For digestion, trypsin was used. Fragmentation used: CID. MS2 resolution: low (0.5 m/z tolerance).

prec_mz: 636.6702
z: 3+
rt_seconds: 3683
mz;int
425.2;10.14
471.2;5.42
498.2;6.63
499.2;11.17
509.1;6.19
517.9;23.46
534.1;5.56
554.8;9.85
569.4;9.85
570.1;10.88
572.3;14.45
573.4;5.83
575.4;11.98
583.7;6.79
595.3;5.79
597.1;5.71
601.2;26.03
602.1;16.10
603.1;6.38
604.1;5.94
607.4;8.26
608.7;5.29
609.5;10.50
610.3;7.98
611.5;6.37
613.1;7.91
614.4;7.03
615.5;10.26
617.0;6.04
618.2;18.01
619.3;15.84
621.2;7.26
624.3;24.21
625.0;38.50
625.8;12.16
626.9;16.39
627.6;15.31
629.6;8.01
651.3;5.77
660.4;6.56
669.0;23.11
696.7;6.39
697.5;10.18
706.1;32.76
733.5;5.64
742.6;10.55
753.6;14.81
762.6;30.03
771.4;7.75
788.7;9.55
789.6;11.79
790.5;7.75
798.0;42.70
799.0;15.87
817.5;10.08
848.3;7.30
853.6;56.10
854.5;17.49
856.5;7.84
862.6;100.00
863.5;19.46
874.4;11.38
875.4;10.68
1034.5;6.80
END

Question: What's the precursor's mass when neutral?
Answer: The neutral mass is 1906.989 Da, from (m/z − 1.00728) × 3.

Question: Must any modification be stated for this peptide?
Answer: Negative.

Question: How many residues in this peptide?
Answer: 18 residues.

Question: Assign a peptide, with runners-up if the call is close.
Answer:
1. ALEALNTHLASNTFLVGH, 99%

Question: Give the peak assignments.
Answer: y4 425.2 | b5 498.2 | b10^2 517.9 | y5 572.3 | y5+i 573.4 | y16^3 575.4 | b6-NH3 595.3 | b12-H2O^2 609.5 | b12^2 618.2 | b13^2 669.0 | y13^2 706.1 | b14^2 742.6 | y14^2 762.6 | y15^2 798.0 | y16-H2O^2 853.6 | y8-H2O 856.5 | y16^2 862.6 | y8 874.4 | b10 1034.5

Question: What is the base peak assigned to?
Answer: The peak at m/z 862.6 is the ion y16^2, which here means the last 16 residues (EALNTHLASNTFLVGH), charge 2+.